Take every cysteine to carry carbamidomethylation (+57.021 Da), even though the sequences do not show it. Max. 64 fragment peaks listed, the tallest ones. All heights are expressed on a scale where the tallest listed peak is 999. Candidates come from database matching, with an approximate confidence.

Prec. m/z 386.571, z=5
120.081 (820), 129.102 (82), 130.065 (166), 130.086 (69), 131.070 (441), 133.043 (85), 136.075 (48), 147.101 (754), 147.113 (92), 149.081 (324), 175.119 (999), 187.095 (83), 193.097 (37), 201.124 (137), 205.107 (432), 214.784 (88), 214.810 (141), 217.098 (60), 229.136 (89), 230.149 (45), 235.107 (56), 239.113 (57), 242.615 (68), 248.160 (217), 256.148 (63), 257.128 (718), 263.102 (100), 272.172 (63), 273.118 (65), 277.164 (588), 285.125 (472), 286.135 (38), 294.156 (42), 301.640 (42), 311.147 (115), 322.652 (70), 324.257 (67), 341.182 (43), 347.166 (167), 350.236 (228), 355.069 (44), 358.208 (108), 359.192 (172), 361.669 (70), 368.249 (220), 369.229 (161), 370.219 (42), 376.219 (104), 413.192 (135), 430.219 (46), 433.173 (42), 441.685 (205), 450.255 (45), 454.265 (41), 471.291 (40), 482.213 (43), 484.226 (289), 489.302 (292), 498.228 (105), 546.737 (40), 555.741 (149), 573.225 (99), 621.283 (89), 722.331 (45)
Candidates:
- FHQCVFDLCTHHGDR (prob. 99%)
Formula: C82H117N27O24S2
Monoisotopic mass: 1927.8206 Da
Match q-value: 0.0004
Protein match: Mucin-2 (Fcgbpl1, E9PVG8)
Taxon: Mus musculus
Observed mass: 1927.819 Da
Explained peaks:
175.119  y_1
120.081  imm(F)
484.226  y_4
441.685  y_7^2
347.166  y_3
555.741  y_9^2
413.192  b_3
311.147  y_5^2
498.228  y_8^2
573.225  b_4
621.283  y_5
133.043  imm(C(cam))
361.669  y_6^2
242.615  y_4^2
273.118  y_2-17
722.331  y_6
433.173  y_7-17^2
546.737  y_9-18^2

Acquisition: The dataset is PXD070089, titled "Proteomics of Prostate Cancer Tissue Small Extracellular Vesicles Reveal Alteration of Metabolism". The sample was sourced from Mus musculus. The digestion used trypsin. How were the spectra acquired? On Q Exactive HF, using HCD.